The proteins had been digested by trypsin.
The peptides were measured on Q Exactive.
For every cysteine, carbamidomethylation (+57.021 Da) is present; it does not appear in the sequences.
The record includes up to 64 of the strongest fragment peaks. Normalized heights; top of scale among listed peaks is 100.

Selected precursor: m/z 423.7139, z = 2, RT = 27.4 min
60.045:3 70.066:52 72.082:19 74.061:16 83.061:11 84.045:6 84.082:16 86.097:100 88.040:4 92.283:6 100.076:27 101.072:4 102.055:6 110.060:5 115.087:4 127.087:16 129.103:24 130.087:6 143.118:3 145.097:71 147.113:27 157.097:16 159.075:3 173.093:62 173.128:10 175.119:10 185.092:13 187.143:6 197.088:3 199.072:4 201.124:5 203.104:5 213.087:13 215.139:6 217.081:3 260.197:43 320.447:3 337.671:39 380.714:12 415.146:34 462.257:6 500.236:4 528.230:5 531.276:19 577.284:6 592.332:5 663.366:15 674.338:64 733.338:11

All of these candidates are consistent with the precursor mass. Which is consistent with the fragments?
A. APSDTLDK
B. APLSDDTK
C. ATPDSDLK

Selected: C, ATPDSDLK. Number of matched b and y ions: 1 for A, 1 for B and 7 for C.

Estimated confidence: 98%
Identified fragments:
ion	m/z
y1	147.11
y2	260.20
y4	462.26
y5	577.28
y6	674.34
y6²⁺	337.67
b2	173.09
y1-H2O	129.10
y1-NH3	130.09
a2	145.10
internal-PD-CO	185.09
internal-PD	213.09
internal-PDSD	415.15
internal-PDSDL	528.23
immonium S	60.05
immonium P	70.07
immonium T	74.06
immonium K-NH3	84.08
immonium L/I	86.10
immonium D	88.04